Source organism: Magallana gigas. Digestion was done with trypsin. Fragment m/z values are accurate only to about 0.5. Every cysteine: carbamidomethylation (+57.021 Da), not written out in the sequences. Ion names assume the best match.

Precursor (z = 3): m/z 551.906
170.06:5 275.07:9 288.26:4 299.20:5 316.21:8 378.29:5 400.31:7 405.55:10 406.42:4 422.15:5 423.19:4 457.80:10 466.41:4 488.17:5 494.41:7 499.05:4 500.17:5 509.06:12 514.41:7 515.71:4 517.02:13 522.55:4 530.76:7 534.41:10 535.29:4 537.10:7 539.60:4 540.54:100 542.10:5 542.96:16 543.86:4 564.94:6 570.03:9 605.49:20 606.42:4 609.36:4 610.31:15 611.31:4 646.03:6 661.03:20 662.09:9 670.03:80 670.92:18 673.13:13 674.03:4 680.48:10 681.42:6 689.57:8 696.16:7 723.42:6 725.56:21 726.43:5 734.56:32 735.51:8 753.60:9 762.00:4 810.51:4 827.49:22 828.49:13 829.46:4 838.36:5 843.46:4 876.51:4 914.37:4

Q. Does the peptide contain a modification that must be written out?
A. None.

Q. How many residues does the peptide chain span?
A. Number of residues: 13.

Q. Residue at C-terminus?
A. Lysine, symbol K.

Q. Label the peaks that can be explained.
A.
378.29	y3 +ACK
509.06	y4 +M
610.31	y5 +T
723.42	y6 +L
838.36	y7 +D
570.03	y9²⁺ +YH
605.49	y10²⁺ +A
670.03	y11²⁺ +E
734.56	y12²⁺ +E
316.21	b2 +WE
466.41	b7²⁺
725.56	y12-H2O²⁺
288.26	a2
611.31	y5 M+1

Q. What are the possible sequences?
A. WEEAYHDLTMACK
Posterior probability: 0.99

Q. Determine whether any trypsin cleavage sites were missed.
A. None.

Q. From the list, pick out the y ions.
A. y3, y4, y5, y6, y7, y9, y10, y11 and y12.